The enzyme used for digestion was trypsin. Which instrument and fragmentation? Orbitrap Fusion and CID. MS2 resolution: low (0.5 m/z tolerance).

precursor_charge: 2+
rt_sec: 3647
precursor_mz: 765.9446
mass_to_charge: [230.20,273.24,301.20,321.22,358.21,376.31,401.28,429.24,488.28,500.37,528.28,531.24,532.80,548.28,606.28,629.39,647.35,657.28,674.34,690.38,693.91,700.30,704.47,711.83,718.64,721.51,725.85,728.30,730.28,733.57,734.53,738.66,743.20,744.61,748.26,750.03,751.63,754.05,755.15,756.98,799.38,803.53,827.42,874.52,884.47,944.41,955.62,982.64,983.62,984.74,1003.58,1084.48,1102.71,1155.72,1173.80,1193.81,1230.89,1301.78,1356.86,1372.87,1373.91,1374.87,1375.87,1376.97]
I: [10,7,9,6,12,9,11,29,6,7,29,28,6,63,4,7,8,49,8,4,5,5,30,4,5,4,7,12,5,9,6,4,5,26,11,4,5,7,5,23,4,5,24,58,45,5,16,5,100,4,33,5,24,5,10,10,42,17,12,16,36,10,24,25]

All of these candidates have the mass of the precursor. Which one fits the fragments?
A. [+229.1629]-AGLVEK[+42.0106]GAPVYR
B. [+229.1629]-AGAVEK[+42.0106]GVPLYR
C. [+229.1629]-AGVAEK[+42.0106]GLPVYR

B. Totals of matched b and y ions: 8 for A, 18 for B and 15 for C.

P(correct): 99%
Fragment matches:
* 983.62 = b(8)
* 548.28 = y(4)
* 874.52 = y(7)
* 657.28 = b(5)
* 884.47 = b(7)
* 1230.89 = y(11)
* 1003.58 = y(8)
* 704.47 = y(6)
* 528.28 = b(4)
* 429.24 = b(3)
* 531.24 = y(4)-NH3
* 827.42 = b(6)
* 1102.71 = y(9)
* 756.98 = precursor-H2O 2+
* 955.62 = a(8)
* 358.21 = b(2)
* 1356.86 = b(11)
* 401.28 = a(3)
* 1193.81 = b(10)
* 1173.80 = y(10)
* 301.20 = b(1)
* 647.35 = y(5)
* 500.37 = a(4)
* 273.24 = a(1)
* 321.22 = y(2)-NH3
* 1155.72 = y(10)-H2O
* 799.38 = a(6)
* 984.74 = b(8) 13C